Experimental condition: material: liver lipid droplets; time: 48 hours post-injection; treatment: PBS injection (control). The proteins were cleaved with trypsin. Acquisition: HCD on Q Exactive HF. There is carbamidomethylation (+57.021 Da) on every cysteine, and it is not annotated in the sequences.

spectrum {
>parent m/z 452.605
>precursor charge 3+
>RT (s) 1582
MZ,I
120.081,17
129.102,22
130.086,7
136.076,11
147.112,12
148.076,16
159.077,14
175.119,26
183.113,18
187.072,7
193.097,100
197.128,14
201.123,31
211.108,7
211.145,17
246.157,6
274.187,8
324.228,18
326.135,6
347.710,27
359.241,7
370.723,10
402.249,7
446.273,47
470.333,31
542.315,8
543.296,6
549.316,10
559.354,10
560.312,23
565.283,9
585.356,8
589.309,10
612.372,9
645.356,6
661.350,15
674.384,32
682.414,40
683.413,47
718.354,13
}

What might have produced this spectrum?
KLEAVAAINTAVR 0.99

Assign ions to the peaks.
175.119: y1 +R | 274.187: y2 +V | 446.273: y4 +TA | 560.312: y5 +N | 612.372: b6 | 683.413: b7 +A